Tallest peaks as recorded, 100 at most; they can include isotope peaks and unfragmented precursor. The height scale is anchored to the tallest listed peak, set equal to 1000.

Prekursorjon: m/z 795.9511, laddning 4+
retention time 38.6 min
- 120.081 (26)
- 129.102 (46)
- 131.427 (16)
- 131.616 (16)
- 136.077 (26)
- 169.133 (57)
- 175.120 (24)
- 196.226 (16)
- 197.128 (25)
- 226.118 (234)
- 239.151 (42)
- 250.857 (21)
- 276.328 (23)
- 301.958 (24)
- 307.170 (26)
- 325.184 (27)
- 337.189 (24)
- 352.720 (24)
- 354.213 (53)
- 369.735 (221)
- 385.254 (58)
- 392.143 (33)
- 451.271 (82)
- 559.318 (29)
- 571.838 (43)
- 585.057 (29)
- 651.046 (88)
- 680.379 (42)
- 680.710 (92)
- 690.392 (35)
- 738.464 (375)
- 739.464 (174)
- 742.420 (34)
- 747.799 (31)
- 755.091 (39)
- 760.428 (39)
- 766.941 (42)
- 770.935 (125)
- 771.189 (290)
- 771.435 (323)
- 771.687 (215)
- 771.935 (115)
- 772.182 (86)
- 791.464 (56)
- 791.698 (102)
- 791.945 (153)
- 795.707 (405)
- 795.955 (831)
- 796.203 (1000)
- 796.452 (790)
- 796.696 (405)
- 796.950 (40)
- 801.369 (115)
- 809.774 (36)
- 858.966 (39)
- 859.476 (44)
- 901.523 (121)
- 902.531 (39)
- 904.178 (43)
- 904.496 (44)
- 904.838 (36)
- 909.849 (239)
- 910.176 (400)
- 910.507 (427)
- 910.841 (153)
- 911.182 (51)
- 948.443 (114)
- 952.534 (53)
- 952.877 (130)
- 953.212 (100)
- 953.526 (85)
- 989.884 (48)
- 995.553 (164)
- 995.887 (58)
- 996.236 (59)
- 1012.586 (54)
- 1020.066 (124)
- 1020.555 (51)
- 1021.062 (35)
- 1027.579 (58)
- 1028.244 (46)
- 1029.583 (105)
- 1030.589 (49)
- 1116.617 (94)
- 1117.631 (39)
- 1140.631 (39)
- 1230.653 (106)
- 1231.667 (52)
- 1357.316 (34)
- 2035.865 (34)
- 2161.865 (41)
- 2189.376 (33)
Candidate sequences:
#1 VPQKPERPPLPPKPQ[Deamidated]FLNSGAYPQKPLR (confidence 0.75)
#2 VPQKPERPPLPPKPQFLN[Deamidated]SGAYPQKPLR (confidence 0.10)
#3 VPQKPERPPLPPKPQFLNSGAYPQKPLR selected as M+1 (confidence 0.05)
Protein: SH2 domain-containing protein 4A (SH2D4A, Q9H788); Organism: Homo sapiens
Fragment matches, assuming the first: 738.464 is y6 | 226.118 is internal PQ | 369.735 is y6++ | 739.464 is y6 isotope | 995.553 is y26+++ | 791.945 is prec-NH3++++ isotope | 952.877 is y25+++ | 1020.066 is y18++ | 901.523 is y7 | 1230.653 is y11 | 1029.583 is b9 | 791.698 is prec-NH3++++ | 953.212 is y25+++ isotope | 1116.617 is y10 | 680.710 is y18+++ isotope | 651.046 is b17+++ | 451.271 is y7++ | 385.254 is y3 | 995.887 is y26+++ isotope | 169.133 is a2 | 354.213 is internal PQK | 1231.667 is y11 isotope | 1030.589 is b9 isotope | 571.838 is b10++ | 680.379 is y18+++ | 1140.631 is b21++ | 902.531 is y7 isotope | 858.966 is y15++ | 690.392 is internal PERPPL | 325.184 is b3 | 136.077 is Imm-Y | 120.081 is Imm-F | 197.128 is b2 | 175.120 is y1

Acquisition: The sample was prepared from Homo sapiens. Enzymatic digestion was performed using trypsin. Fragmentation | HCD.